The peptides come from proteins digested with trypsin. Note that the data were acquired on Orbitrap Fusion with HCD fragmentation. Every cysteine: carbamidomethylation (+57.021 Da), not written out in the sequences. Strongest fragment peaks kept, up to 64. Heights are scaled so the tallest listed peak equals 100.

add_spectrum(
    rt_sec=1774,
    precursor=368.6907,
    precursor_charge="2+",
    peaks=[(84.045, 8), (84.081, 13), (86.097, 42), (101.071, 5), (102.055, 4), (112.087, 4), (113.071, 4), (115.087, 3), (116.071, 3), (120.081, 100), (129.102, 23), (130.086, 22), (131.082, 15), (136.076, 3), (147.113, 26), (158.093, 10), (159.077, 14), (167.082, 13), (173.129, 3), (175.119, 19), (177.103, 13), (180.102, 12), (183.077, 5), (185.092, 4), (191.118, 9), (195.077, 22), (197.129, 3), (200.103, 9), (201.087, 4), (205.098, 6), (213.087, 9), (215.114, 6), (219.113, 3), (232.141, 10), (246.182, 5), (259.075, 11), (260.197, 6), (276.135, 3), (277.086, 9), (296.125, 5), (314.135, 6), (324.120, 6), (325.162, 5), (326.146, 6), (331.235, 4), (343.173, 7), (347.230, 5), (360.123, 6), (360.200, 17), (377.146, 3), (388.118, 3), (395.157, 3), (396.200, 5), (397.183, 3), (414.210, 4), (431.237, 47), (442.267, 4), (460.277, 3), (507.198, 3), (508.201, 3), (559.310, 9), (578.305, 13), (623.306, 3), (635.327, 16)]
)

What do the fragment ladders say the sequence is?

The neutral mass is 735.367 Da for the 2+ precursor at m/z 368.6907.

Beginning at water plus a proton (19.018), read the y ions from the C-terminus:
y1 175.119: +156.101 = R
y2 232.141: +57.022 = G
y3 360.200: +128.059 = Q
y4 431.237: +71.037 = A
y5 578.305: +147.068 = F
y6 635.327: +57.022 = G
MH+ minus the last y ion: 101.05 = T

Answer: the peptide is TGFAQGR, with calculated mass 735.366 Da.

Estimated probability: 99%
Fragment matches:
84.045  Q-NH3 immonium
101.071  Q immonium
112.087  R-NH3 immonium
120.081  F immonium
131.082  a2
158.093  y1-NH3
159.077  b2
175.119  y1
177.103  GF-CO internal
191.118  FA-CO internal
200.103  AQ internal
205.098  GF internal
215.114  y2-NH3
219.113  FA internal
232.141  y2
276.135  GFA internal
343.173  y3-NH3
360.200  y3
414.210  y4-NH3
431.237  y4
578.305  y5
635.327  y6